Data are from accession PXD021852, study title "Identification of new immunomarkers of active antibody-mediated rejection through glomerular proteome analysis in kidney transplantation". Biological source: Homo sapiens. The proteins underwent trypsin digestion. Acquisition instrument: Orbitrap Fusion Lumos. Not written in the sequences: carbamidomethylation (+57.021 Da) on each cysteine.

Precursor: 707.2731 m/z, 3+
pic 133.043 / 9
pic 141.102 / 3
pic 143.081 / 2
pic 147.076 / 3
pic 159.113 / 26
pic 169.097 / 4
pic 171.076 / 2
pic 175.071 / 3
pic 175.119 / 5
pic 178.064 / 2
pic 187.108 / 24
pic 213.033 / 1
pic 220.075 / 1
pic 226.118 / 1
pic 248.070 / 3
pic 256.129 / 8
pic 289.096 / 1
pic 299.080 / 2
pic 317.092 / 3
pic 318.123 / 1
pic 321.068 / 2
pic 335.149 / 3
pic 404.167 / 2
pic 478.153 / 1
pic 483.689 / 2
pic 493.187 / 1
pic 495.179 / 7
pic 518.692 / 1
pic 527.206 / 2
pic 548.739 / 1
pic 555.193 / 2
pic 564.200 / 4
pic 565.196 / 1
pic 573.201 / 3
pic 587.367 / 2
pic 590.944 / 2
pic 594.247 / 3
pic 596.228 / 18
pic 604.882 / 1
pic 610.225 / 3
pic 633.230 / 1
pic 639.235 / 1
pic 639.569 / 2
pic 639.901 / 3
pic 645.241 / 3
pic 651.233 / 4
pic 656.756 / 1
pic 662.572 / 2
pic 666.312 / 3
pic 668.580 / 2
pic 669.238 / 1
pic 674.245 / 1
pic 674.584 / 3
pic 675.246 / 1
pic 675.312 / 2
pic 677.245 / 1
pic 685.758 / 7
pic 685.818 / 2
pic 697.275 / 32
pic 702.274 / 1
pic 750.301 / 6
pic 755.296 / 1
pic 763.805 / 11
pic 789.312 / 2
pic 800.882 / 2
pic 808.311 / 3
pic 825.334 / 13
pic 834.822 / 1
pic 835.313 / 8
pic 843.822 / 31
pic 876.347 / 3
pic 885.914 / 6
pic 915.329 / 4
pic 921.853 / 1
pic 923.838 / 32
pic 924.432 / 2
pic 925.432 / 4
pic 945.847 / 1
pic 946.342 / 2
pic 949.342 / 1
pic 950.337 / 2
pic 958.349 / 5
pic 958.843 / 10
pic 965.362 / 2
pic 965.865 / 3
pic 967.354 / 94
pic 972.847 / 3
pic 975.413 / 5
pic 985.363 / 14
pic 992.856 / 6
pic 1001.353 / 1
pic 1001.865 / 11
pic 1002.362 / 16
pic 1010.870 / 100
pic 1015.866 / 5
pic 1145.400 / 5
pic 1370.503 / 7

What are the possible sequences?
VSSCCRPQCCQTTCCR
Reliability: 99%

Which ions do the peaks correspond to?
y1: 175.12
y2: 335.15
y3: 495.18
y4: 596.23
y5: 697.28
y6: 825.33
y7: 985.36
y7^2: 493.19
y8: 1145.40
y8^2: 573.20
y10: 1370.50
y10^2: 685.76
y11^2: 763.81
y12^2: 843.82
y13^2: 923.84
y14^2: 967.35
y14^3: 645.24
y15^2: 1010.87
y15^3: 674.25
b2: 187.11
b6: 750.30
b8: 975.41
y2-NH3: 318.12
y3-NH3: 478.15
y6-NH3: 808.31
y6-H2O^2: 404.17
y8-H2O^2: 564.20
y10-NH3^2: 677.25
y11-NH3^2: 755.30
y12-H2O^2: 834.82
y12-NH3^2: 835.31
y13-NH3^2: 915.33
y14-H2O^2: 958.35
y14-NH3^2: 958.84
y15-H2O^2: 1001.87
y15-NH3^2: 1002.36
b2-H2O: 169.10
b3-H2O: 256.13
b10-H2O^2: 639.24
a2: 159.11
int(SS-CO): 147.08
int(SS): 175.07
int(SC-CO): 220.08
int(PQ): 226.12
int(SC): 248.07
int(QC): 289.10
int(CC): 321.07
imm C(cam): 133.04